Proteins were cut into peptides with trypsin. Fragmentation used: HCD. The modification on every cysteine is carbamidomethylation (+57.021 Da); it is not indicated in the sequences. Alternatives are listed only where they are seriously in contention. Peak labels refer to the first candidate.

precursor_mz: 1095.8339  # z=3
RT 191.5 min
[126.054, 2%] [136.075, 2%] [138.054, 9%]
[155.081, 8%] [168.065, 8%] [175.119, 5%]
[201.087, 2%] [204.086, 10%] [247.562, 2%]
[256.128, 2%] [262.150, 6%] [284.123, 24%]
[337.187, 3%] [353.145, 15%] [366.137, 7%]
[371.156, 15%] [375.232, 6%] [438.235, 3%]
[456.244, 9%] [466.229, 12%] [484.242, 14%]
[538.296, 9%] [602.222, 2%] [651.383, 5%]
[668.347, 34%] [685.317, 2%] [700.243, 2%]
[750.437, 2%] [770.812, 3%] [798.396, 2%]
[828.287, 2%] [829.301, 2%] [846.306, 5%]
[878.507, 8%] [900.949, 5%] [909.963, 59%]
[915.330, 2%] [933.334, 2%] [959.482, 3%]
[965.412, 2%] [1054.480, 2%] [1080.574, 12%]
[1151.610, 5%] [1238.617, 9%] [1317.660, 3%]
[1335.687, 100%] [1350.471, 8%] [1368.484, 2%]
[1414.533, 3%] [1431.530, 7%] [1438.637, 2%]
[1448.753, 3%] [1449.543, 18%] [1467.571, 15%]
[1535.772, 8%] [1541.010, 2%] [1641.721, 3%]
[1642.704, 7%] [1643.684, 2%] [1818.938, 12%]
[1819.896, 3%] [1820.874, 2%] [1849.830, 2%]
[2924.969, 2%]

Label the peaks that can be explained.
y1 +R = 175.119 | y2 +S = 262.150 | y3 +L = 375.232 | y4 +Y = 538.296 | y5 +L = 651.383 | y6 +V = 750.437 | y7 +Q = 878.507 | y9 +SD = 1080.574 | y10 +A = 1151.610 | y11 +S = 1238.617 | y12 +P = 1335.687 | y12^2+ = 668.347 | y13 +L = 1448.753 | y17 = 1818.938 | y17^2+ = 909.963 | y18^2+ +V = 959.482 | b8 = 846.306 | b9 +S = 933.334 | b14 = 1368.484 | b15 +V = 1467.571 | y12-H2O = 1317.660 | y17-H2O^2+ = 900.949 | b7-H2O = 700.243 | b8-H2O = 828.287 | b8-NH3 = 829.301 | b9-H2O = 915.330 | b14-H2O = 1350.471 | b15-H2O = 1449.543 | internal PG = 155.081 | internal EA = 201.087 | internal PSA = 256.128 | internal PGE = 284.123 | internal PGES = 371.156 | internal DQVL = 456.244 | internal PGESL = 484.242 | immonium Y = 136.075

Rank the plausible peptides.
EEEADGSQSSSSSSVPGESLPSASDQVLYLSR
P(correct): 99%

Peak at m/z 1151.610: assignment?
Ion y10 is the peak at m/z 1151.610: the last 10 residues (ASDQVLYLSR), charge 1+.

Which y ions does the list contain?
y1, y2, y3, y4, y5, y6, y7, y9, y10, y11, y12, y13, y17 and y18.

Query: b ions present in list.
b8, b9, b14 and b15.

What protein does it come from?
Calmin (CLMN, Q96JQ2), residues 771 to 802.